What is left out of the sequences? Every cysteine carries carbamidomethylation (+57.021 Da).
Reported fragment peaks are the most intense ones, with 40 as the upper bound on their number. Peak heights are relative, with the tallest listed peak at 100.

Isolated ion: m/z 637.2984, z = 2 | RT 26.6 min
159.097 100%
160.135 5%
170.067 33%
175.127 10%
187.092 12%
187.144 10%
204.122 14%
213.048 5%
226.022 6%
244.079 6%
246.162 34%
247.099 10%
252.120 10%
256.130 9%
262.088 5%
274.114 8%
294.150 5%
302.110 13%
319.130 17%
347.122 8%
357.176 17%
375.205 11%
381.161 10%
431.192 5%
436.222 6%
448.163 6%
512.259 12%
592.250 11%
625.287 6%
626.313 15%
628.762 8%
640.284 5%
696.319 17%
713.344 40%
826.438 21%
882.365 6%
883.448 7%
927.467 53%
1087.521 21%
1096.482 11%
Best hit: WCTISNHEAR - high
Modifications: only the fixed ones | Calculated mass: 1272.5670 Da | Error: +12.0 ppm | Bonds covered: 9 of 9 | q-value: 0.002 | Observed mass: 1272.582 Da | Order not fixed by the main ion series: none
Peak annotations:
a1	159.097
y1	175.127
int(CT-H2O)	244.079
y2	246.162
int(CT)	262.088
a2	319.130
b2	347.122
y6²⁺	357.176
y3	375.205
int(NHE)	381.161
b3	448.163
y4	512.259
y5	626.313
y6-NH3	696.319
y6	713.344
y7	826.438
b7-NH3	882.365
y8	927.467
y9	1087.521

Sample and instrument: The sample was prepared from Canis lupus familiaris. The sample: material: blood plasma (pooled within group); health: diabetes mellitus; time: day 0; method: nano-LC C18, positive mode, Q-TOF compact, label-free. Proteolysis was carried out with trypsin.